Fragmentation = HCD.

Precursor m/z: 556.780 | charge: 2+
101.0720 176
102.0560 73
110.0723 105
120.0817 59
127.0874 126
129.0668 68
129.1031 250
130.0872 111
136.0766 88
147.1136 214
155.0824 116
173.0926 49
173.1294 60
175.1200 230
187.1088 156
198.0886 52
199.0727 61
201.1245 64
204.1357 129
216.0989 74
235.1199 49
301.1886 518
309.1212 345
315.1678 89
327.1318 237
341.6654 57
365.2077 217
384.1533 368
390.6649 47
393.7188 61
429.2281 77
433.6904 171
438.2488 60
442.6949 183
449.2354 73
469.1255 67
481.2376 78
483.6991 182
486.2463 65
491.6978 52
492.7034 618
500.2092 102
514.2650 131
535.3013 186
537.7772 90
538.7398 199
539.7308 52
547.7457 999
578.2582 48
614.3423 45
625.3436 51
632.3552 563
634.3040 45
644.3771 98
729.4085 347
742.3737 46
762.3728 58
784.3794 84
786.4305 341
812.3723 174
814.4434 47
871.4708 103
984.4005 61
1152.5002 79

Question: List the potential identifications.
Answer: [Gln->pyro-Glu]-QSQGPPPHPGK (0.99)

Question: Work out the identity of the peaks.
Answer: 147.1136 is y1+ +K; 204.1357 is y2+ +G; 301.1886 is y3+ +P; 438.2488 is y4+ +H; 535.3013 is y5+ +P; 632.3552 is y6+ +P; 729.4085 is y7+ +P; 365.2077 is y7++; 786.4305 is y8+ +G; 393.7188 is y8++; 199.0727 is b2+ +[Gln->pyro-Glu]-QS; 327.1318 is b3+ +Q; 384.1533 is b4+ +G; 578.2582 is b6+ +PP; 812.3723 is b8+ +PH; 129.1031 is y1-H2O+; 130.0872 is y1-NH3+; 187.1088 is y2-NH3+; 449.2354 is y9-NH3++; 309.1212 is b3-H2O+; 784.3794 is a8+; 127.0874 is GP-CO internal; 155.0824 is GP internal; 198.0886 is SQ-H2O internal; 216.0989 is SQ internal; 235.1199 is PH internal; 429.2281 is PPPH internal; 486.2463 is PPHPG internal; 101.0720 is immonium Q; 110.0723 is immonium H

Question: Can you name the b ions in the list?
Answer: b2, b3, b4, b6 and b8.